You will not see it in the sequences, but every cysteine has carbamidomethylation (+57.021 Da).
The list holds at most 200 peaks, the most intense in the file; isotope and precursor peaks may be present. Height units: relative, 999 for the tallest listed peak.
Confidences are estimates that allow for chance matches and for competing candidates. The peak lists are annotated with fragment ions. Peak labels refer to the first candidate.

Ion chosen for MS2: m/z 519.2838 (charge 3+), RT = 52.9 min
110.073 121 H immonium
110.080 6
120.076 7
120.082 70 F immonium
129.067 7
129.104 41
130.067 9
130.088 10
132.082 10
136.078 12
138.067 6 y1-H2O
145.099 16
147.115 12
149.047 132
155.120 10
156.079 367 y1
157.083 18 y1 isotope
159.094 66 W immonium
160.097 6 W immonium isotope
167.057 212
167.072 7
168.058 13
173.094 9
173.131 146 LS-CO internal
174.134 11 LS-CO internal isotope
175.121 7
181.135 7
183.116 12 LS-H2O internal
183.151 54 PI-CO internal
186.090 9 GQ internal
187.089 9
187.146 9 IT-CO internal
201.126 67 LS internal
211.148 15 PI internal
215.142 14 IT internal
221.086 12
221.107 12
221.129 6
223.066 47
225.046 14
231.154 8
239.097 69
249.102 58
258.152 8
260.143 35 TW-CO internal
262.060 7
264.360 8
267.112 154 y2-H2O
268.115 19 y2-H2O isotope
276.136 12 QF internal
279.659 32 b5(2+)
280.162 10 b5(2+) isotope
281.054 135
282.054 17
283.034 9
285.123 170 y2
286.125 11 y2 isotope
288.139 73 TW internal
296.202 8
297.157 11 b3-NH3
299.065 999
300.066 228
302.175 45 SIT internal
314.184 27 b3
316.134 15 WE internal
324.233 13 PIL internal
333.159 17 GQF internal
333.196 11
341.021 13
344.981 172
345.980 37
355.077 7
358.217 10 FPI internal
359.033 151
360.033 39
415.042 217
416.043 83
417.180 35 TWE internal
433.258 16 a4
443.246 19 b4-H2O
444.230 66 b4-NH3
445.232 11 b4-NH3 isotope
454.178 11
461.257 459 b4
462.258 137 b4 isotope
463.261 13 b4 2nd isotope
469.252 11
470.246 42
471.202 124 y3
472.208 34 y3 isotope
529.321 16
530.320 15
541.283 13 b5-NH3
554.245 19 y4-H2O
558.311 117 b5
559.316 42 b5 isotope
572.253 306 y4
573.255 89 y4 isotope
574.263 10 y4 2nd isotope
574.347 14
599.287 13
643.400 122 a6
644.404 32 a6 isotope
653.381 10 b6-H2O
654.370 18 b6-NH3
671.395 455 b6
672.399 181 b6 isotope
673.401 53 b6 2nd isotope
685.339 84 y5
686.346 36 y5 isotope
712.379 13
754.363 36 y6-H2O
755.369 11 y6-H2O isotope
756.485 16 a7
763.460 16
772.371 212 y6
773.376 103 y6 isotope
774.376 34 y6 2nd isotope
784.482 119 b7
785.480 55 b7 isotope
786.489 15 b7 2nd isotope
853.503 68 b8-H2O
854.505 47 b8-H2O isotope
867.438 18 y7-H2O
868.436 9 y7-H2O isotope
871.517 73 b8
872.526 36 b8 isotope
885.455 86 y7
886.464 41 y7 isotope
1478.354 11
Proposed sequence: KGQFPILSITWEH (secure)
Chemical formula: C74H110N18O19
Precursor mass error: +6.5 ppm
From protein: Leukocyte immunoglobulin-like receptor subfamily A member 3 (LILRA3, Q8N6C8)
Position in protein: 80-92
Taxon: Homo sapiens
Observed mass: 1554.830 Da

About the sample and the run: Source species: Homo sapiens. Fragmented by HCD.